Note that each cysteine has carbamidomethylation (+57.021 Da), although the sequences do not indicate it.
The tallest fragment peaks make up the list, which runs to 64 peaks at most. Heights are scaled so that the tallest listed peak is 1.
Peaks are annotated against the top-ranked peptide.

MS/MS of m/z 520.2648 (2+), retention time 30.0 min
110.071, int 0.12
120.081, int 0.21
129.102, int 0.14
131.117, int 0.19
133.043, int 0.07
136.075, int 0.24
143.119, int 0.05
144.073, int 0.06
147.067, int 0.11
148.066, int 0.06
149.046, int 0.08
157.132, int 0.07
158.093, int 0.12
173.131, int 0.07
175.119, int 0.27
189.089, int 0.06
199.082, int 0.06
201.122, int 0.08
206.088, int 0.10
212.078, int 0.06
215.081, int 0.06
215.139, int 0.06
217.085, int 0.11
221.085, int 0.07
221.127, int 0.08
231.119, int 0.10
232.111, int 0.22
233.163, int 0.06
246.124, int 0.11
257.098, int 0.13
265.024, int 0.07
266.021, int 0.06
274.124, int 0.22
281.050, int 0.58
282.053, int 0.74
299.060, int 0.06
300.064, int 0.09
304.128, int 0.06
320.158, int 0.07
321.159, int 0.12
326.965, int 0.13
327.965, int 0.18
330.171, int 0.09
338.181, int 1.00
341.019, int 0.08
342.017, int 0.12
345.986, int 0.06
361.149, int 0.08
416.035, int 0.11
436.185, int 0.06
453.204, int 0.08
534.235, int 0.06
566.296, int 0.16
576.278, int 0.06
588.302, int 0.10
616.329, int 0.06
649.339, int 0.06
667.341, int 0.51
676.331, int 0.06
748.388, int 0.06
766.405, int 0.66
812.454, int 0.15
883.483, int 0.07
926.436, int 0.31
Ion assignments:
y1	175.119
y2	338.181
y3	453.204
y4	566.296
y5	667.341
y6	766.405
y7	926.436
b2	274.124
y1-NH3	158.093
y2-NH3	321.159
y3-NH3	436.185
y5-H2O	649.339
y6-H2O	748.388
a2	246.124
int VT	201.122
int TL	215.139
immonium C(cam)	133.043
immonium Y	136.075
Sequences that fit:
- LCVTLDYR: 50%
- ICVTIDYR: 50%
Measured neutral mass: 1038.515 Da

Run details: Species sampled: Oryctolagus cuniculus cuniculus. enzyme=trypsin. Acquired on TripleTOF 5600.